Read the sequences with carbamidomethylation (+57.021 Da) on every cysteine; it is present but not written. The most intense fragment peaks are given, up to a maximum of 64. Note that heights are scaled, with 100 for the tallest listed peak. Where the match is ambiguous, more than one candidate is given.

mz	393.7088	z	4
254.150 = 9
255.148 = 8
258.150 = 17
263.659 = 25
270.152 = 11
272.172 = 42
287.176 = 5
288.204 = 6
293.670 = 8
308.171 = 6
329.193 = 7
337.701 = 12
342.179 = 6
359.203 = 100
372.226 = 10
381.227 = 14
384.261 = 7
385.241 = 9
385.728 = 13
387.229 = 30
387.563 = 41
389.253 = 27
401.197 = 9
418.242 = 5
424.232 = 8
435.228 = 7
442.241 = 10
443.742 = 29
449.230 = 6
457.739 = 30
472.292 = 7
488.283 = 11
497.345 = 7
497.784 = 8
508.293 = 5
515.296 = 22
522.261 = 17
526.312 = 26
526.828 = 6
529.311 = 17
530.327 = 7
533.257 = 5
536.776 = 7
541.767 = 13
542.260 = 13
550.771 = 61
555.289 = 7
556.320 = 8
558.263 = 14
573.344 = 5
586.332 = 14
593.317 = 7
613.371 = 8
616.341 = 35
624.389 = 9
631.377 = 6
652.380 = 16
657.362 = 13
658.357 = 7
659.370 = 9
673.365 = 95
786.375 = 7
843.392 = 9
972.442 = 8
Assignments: 255.15: y2-NH3; 272.17: y2; 342.18: y3-NH3; 359.20: y3; 401.20: b7(2+); 449.23: b8-NH3(2+); 457.74: b8(2+); 472.29: y4; 522.26: b9(2+); 529.31: y5; 541.77: b10-H2O(2+); 542.26: b10-NH3(2+); 550.77: b10(2+); 658.36: y6
ID: KESNREGLEGISPR [secure, 99%]
PTMs: none
Formula: C64H110N22O24
Calculated monoisotopic mass: 1570.8063 Da
Error: -0.2 ppm
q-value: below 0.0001

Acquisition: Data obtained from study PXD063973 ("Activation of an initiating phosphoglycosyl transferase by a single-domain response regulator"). The biological source of the sample is Myxococcus xanthus DK 1622. The sample: strain: DK1622 background; material: cells. Peptides were produced with trypsin as the protease. Which instrument and fragmentation? Orbitrap Exploris 480 and HCD.